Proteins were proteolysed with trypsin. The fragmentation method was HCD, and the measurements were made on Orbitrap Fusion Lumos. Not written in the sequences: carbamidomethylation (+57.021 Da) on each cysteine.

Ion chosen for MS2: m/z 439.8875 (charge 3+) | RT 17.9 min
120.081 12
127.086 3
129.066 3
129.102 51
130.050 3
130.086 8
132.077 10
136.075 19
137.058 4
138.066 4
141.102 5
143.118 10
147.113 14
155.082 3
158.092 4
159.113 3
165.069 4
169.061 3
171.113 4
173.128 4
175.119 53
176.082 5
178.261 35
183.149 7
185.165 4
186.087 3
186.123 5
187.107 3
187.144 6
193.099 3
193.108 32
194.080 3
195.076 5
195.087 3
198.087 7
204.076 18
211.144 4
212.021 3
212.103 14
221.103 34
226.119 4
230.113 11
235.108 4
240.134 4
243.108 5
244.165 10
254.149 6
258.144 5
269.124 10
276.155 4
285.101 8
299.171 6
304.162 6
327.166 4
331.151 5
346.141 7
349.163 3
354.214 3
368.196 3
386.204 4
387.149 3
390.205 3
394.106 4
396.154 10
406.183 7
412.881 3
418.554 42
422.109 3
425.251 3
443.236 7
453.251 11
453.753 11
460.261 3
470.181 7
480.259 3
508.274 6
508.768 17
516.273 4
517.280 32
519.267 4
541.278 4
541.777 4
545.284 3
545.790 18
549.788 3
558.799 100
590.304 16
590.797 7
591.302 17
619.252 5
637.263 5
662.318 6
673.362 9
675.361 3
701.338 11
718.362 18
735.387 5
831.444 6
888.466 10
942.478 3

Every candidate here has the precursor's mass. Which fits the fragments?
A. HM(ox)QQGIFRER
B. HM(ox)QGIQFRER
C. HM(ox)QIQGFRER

HM(ox)QGIQFRER, labeled B. Matching the b and y ions to the spectrum gives 7 for A, 10 for B and 7 for C.

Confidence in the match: high
Peak assignments: 120.08: imm(F), 158.09: y1-NH3, 175.12: y1, 221.10: b2-CH4SO, 285.10: b2, 299.17: int QGI, 304.16: y2, 349.16: b3-CH4SO, 368.20: y5^2, 406.18: b4-CH4SO, 418.55: precursor-CH4SO^3, 443.24: y3-NH3, 453.25: y7^2, 453.75: y7^2 M+1, 460.26: y3, 470.18: b4, 508.27: y8-H2O^2, 508.77: y8-NH3^2, 517.28: y8^2, 519.27: b5-CH4SO, 558.80: y9-CH4SO^2, 590.30: y4-NH3, 590.80: y9^2, 718.36: y5-NH3, 735.39: y5, 831.44: y6-NH3, 888.47: y7-NH3